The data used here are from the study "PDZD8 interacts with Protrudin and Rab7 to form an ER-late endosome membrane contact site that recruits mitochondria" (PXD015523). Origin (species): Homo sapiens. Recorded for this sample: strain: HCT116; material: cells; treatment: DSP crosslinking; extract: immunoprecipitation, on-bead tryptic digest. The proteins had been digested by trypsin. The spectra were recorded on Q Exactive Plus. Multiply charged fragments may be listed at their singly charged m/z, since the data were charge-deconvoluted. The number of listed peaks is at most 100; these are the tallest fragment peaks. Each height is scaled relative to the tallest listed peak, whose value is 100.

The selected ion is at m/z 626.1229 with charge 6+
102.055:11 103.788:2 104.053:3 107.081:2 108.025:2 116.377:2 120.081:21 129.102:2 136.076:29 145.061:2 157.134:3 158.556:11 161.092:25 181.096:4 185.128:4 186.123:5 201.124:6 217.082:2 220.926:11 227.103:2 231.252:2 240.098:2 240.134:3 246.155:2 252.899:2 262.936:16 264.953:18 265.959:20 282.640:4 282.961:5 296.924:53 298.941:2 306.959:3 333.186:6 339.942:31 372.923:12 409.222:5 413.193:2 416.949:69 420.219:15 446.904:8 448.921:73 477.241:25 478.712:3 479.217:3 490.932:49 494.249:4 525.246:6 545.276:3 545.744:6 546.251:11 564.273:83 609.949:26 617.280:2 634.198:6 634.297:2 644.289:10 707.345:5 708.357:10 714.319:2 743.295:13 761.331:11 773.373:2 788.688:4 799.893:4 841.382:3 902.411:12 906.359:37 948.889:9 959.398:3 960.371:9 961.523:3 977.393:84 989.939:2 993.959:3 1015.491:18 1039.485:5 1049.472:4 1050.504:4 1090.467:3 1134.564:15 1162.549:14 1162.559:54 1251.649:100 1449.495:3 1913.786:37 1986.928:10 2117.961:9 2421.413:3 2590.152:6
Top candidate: KEKEEEELFPESERPEMLSEQEHM(ox)SISGSSAR (90%)
Formula: C155H247N43O61S2
Monoisotopic mass: 3750.6989 Da
Mass error: -1.4 ppm
Explained intensity: 26%
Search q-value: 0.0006
Protein match: Poly(U)-binding-splicing factor PUF60 (PUF60, Q9UHX1)
Protein's organism: Homo sapiens
Neutral mass: 3750.694 Da
Fragment assignments:
mz,ion
246.155,y2
333.186,y3
420.219,y4
477.241,y5
564.273,y6
282.640,y6++
761.331,y14++
788.688,y21+++
2590.152,y23
773.373,b6
902.411,b7
1015.491,b8
1162.559,b9
1986.928,b16
993.959,b16++
2117.961,b17
644.289,y12-H2O++
240.134,b2-H2O
1134.564,a9
102.055,immonium E
104.053,immonium M
120.081,immonium F